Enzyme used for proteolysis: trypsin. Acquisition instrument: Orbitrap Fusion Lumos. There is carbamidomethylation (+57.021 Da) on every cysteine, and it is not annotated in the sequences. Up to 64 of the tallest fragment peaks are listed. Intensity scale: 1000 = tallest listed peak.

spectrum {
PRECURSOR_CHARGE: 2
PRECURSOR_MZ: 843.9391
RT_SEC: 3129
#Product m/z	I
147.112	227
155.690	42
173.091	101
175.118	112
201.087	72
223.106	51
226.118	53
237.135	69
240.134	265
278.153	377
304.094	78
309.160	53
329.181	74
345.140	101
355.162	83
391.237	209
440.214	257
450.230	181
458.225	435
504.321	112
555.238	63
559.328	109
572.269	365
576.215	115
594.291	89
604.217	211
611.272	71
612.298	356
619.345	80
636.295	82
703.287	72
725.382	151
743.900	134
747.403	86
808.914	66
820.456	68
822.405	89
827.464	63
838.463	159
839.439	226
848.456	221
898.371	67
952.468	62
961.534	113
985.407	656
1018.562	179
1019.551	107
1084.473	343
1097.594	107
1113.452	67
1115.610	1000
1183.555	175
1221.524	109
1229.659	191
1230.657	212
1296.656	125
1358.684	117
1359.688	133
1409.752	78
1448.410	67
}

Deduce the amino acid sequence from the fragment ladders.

Taking the precursor at m/z 843.9391 with its charge of 2+, we get a neutral mass of 1685.864 Da.

y ions, from the C-terminus, starting at water plus a proton (19.018):
y1 147.112: +128.094 = K
y2 278.153: +131.041 = M
y3 391.237: +113.084 = L/I
y4 504.321: +113.084 = L/I
y5 619.345: +115.024 = D
y6 747.403: +128.058 = Q
y7 848.456: +101.053 = T
y8 961.534: +113.078 = L/I
y9 1018.562: +57.028 = G
y10 1115.610: +97.048 = P
y11 1229.659: +114.049 = N
y12 1358.684: +129.025 = E
What is left from the last y ion to MH+: 328.19 = an open gap

b series, reading in from the N-terminus, initial value a proton (1.007):
b2 201.087: +200.080 = possibly A + E (order not shown)
b3 329.181: +128.094 = K
b4 458.225: +129.044 = E
b5 572.269: +114.044 = N
b(n) 839.439: +267.170 = an open gap
b(n) 1183.555: +344.116 = an open gap
b(n) 1296.656: +113.101 = L/I
MH+ less water exceeds the last b ion by 372.20, corresponding to an open gap

These singly charged ions give only part of the sequence: (200.080 Da)KENPGLTQDLLMK. L = Leu or Ile.

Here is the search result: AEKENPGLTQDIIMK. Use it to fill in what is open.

200.080 = AE (calculated 200.080)
Peptide mass: 1685.866 Da (calculated).

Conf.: firm
Labelled peaks:
147.112,y1
173.091,a2
201.087,b2
278.153,y2
329.181,b3
345.140,TQD internal
355.162,b7-NH3^2+
391.237,y3
440.214,b4-H2O
458.225,b4
504.321,y4
555.238,b5-NH3
572.269,b5
612.298,PGLTQD internal
619.345,y5
743.900,y13^2+
747.403,y6
822.405,b8-NH3
839.439,b8
848.456,y7
961.534,y8
1018.562,y9
1097.594,y10-H2O
1115.610,y10
1183.555,b11
1229.659,y11
1230.657,y11 M+1
1296.656,b12
1358.684,y12
1359.688,y12 M+1
Probable co-eluting peptide: DMGYHVSMMADSTSR, charge 2, m/z 844.35; its peaks: y1 175.118, b3 304.094, y4 450.230, b5 604.217, y6 636.295, b6 703.287, y8 898.371, y9 985.407, y10 1084.473